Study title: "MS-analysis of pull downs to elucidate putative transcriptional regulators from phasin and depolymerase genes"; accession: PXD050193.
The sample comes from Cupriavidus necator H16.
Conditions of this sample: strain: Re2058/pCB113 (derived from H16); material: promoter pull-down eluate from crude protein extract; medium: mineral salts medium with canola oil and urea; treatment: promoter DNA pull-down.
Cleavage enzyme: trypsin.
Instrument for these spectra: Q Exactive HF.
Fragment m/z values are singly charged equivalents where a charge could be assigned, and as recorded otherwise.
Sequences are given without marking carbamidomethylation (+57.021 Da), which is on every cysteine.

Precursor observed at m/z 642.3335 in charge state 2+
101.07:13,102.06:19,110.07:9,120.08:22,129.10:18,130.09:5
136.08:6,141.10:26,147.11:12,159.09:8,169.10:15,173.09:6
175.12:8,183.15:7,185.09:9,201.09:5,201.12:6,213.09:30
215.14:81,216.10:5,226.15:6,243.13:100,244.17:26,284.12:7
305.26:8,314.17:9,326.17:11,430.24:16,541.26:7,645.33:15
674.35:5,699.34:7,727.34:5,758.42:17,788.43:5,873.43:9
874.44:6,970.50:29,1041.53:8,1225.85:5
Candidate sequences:
* LEAPDLSQWPK [confident]
Monoisotopic mass: 1282.6558 Da | Share of listed intensity explained: 84% | Backbone bonds with an ion: 7 of 10 | Taxon: Cupriavidus necator
Peak annotations: 147.11 = y1, 244.17 = y2, 430.24 = y3, 645.33 = y5, 758.42 = y6, 970.50 = y8, 1041.53 = y9, 243.13 = b2, 314.17 = b3, 129.10 = y1-H2O, 130.09 = y1-NH3, 226.15 = y2-H2O, 215.14 = a2, 141.10 = internal-AP-CO, 169.10 = internal-AP, 173.09 = internal-EA-CO, 185.09 = internal-PD-CO, 201.09 = internal-EA, 201.12 = internal-LS, 213.09 = internal-PD, 216.10 = internal-SQ, 284.12 = internal-APD, 326.17 = internal-PDL, 541.26 = internal-PDLSQ, 727.34 = internal-PDLSQW, 101.07 = immonium Q, 102.06 = immonium E, 159.09 = immonium W